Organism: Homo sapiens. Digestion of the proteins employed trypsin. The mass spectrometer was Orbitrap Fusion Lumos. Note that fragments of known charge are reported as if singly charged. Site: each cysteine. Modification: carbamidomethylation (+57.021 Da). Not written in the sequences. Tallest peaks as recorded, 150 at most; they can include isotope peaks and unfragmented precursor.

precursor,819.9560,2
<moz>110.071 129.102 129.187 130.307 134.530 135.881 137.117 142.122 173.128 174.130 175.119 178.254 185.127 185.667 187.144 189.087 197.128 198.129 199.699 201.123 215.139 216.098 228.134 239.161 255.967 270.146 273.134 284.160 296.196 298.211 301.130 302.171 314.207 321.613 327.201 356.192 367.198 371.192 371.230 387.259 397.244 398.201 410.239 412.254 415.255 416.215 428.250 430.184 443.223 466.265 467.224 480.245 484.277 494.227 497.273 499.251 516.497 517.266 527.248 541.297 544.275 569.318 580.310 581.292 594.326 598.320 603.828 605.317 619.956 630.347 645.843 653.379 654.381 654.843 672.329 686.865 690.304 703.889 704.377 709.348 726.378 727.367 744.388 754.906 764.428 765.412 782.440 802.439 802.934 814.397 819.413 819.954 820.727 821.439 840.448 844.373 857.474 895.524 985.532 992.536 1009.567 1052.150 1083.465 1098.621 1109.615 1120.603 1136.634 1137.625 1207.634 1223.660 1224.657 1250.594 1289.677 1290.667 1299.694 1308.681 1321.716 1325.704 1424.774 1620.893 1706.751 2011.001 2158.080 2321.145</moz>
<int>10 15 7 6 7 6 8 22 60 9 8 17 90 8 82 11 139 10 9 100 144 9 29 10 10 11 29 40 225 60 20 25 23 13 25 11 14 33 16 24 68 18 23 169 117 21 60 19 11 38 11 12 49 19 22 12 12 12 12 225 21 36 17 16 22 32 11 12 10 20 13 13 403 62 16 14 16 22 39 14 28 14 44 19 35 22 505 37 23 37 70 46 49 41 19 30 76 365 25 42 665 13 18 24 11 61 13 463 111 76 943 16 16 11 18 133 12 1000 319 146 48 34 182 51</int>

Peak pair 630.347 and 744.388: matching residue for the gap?
Gap of 114.041 observed, consistent with residue mass 114.043 for asparagine (N).

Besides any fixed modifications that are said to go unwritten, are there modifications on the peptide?
Yes. The peptide carries the following: a heavy SILAC label on R14.

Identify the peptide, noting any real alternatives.
LTVTSQNLQLENLR[+10.0083]
Est. probability: 99%

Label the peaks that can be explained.
1325.704 (y11), 1224.657 (y10), 1009.567 (y8), 782.440 (y6), 1137.625 (y9), 654.381 (y5), 895.524 (y7), 1424.774 (y12), 541.297 (y4), 296.196 (b3-H2O), 412.254 (y3), 215.139 (b2), 197.128 (b2-H2O), 1308.681 (y11-NH3), 415.255 (b4), 1207.634 (y10-NH3), 201.123 (internal TV), 185.127 (y1), 187.144 (a2), 857.474 (b8), 397.244 (b4-H2O), 654.843 (y11-NH3^2), 1120.603 (y9-NH3), 173.128 (internal TV-CO), 298.211 (y2), 484.277 (b5-H2O), 819.954 (prec^2), 744.388 (b7), 992.536 (y8-NH3), 284.160 (internal TVT-H2O), 704.377 (y12-NH3^2), 569.318 (y9^2), 764.428 (y6-H2O), 371.192 (internal QLE), 228.134 (internal NL), 726.378 (b7-H2O), 302.171 (internal TVT), 985.532 (b9), 387.259 (a4), 1098.621 (b10), 314.207 (b3), 765.412 (y6-NH3), 703.889 (y12-H2O^2), 416.215 (internal VTSQ), 630.347 (b6), 754.906 (y13-NH3^2), 840.448 (b8-NH3), 727.367 (b7-NH3), 356.192 (internal QNL), 603.828 (y10-H2O^2), 443.223 (internal SQNL), 189.087 (internal TS), 198.129 (b2-H2O isotope), 216.098 (internal SQ), 174.130 (internal TV-CO isotope)